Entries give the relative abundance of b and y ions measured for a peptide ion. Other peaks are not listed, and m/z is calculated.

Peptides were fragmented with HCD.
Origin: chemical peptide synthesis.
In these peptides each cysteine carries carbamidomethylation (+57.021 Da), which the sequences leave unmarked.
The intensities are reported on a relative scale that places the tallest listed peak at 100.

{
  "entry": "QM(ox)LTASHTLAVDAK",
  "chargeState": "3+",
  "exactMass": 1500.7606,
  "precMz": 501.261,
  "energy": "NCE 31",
  "data": [[147.1128,43,"y1"],[218.1499,100,"y2"],[276.1013,7,"b2"],[333.1768,12,"y3"],[427.7402,7,"y8++"],[432.2453,12,"y4"],[471.2562,8,"y9++"],[503.2824,17,"y5"],[506.7747,12,"y10++"],[535.7686,1,"b10++"],[557.2986,32,"y11++"],[561.2701,1,"b5"],[585.3028,1,"b11++"],[613.8406,14,"y12++"],[616.3665,13,"y6"],[648.3021,1,"b6"],[678.3348,1,"b13++"],[687.3583,1,"y13++"],[717.4141,15,"y7"],[854.4730,8,"y8"],[941.5051,5,"y9"],[1012.5422,3,"y10"],[1113.5898,2,"y11"]]
}

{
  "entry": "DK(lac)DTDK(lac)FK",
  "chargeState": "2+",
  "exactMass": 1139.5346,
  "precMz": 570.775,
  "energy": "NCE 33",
  "data": [[147.1128,16,"y1"],[294.1812,20,"y2"],[316.1503,26,"b2"],[431.1772,9,"b3"],[494.2973,19,"y3"],[513.2611,5,"y7++"],[532.2249,14,"b4"],[609.3243,14,"y4"],[647.2519,1,"b5"],[710.3719,37,"y5"],[825.3989,100,"y6"],[847.3680,1,"b6"],[994.4364,1,"b7"],[1025.5150,1,"y7"]]
}

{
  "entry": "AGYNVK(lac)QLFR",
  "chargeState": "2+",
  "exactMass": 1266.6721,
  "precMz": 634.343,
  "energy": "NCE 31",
  "data": [[129.0659,6,"b2"],[175.1190,35,"y1"],[292.1292,13,"b3"],[322.1874,34,"y2"],[353.1819,1,"b6++"],[382.2267,4,"y5++"],[406.1721,14,"b4"],[431.7609,4,"y6++"],[435.2714,20,"y3"],[488.7823,2,"y7++"],[505.2405,12,"b5"],[563.3300,50,"y4"],[570.3140,2,"y8++"],[705.3566,4,"b6"],[763.4461,100,"y5"],[833.4152,1,"b7"],[862.5145,35,"y6"],[946.4993,1,"b8"],[976.5574,48,"y7"],[1139.6207,4,"y8"],[1196.6422,2,"y9"]]
}

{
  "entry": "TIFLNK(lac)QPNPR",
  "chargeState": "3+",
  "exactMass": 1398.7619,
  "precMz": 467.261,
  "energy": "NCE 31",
  "data": [[175.1190,100,"y1"],[215.1390,22,"b2"],[272.1717,30,"y2"],[306.1666,3,"y5++"],[362.2074,19,"b3"],[386.2146,10,"y3"],[395.2289,9,"b6++"],[406.2247,2,"y6++"],[475.2915,2,"b4"],[483.2674,85,"y4"],[589.3344,3,"b5"],[593.3224,9,"y9++"],[611.3260,10,"y5"],[789.4505,3,"b6"],[811.4421,4,"y6"],[917.5091,1,"b7"],[925.4850,7,"y7"]]
}

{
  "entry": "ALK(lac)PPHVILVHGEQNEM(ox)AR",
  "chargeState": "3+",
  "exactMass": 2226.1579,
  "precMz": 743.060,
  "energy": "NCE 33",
  "data": [[175.1190,28,"y1"],[185.1284,18,"b2"],[385.2445,64,"b3"],[544.2329,24,"y9++"],[636.2770,5,"y5"],[706.8512,14,"y12++"],[756.3854,15,"y13++"],[764.3356,12,"y6"],[824.9149,20,"y14++"],[873.4412,38,"y15++"],[921.9676,100,"y16++"],[950.3996,40,"y8"],[1022.0256,8,"y17++"],[1087.4585,40,"y9"],[1140.7140,7,"b10"],[1186.5270,18,"y10"],[1299.6110,17,"y11"],[1412.6951,12,"y12"],[1648.8224,4,"y14"]]
}

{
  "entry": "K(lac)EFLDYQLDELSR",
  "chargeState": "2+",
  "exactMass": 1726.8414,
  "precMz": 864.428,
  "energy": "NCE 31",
  "data": [[175.1190,99,"y1"],[262.1510,15,"y2"],[330.1660,100,"b2"],[375.2350,12,"y3"],[477.2344,78,"b3"],[504.2776,31,"y4"],[569.7724,3,"y9++"],[590.3184,11,"b4"],[619.3046,27,"y5"],[626.3144,5,"y10++"],[677.3141,2,"b10++"],[705.3454,6,"b5"],[732.3887,27,"y6"],[764.3699,1,"y12++"],[860.4472,22,"y7"],[996.4673,2,"b7"],[1023.5106,40,"y8"],[1138.5375,57,"y9"],[1224.5782,2,"b9"],[1251.6216,32,"y10"],[1353.6208,1,"b10"],[1398.6899,36,"y11"],[1527.7325,10,"y12"]]
}

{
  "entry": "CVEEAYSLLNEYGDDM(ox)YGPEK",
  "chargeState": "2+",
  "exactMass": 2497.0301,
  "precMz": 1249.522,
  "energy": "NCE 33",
  "data": [[373.2082,49,"y3"],[430.2296,100,"y4"],[593.2930,56,"y5"],[740.3284,33,"y6"],[855.3553,25,"y7"],[970.3823,27,"y8"],[1027.4037,55,"y9"],[1190.4670,71,"y10"],[1433.5526,69,"y12"],[1546.6366,57,"y13"],[1746.7527,29,"y15"]]
}

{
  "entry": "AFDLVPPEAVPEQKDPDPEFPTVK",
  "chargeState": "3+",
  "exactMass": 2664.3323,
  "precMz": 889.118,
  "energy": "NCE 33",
  "data": [[147.1128,17,"y1"],[219.1128,17,"b2"],[246.1812,5,"y2"],[334.1397,100,"b3"],[347.2289,3,"y3"],[444.2816,35,"y4"],[447.2238,30,"b4"],[591.3501,13,"y5"],[643.3450,3,"b6"],[700.8564,2,"y12++"],[813.9041,8,"y14++"],[817.4454,63,"y7"],[898.9569,1,"y16++"],[940.4775,1,"b9"],[1012.0046,5,"y18++"],[1029.5251,29,"y9"],[1060.5310,53,"y19++"],[1144.5521,14,"y10"],[1272.6471,3,"y11"],[1400.7056,2,"y12"],[1626.8010,22,"y14"],[1725.8694,2,"y15"]]
}

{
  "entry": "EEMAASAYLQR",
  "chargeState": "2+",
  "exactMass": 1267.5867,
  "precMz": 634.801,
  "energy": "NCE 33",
  "data": [[175.1190,100,"y1"],[259.0925,14,"b2"],[303.1775,3,"y2"],[390.1329,4,"b3"],[416.2616,2,"y3"],[579.3250,5,"y4"],[650.3621,6,"y5"],[737.3940,26,"y6"],[808.4312,25,"y7"],[879.4683,17,"y8"],[1010.5088,10,"y9"]]
}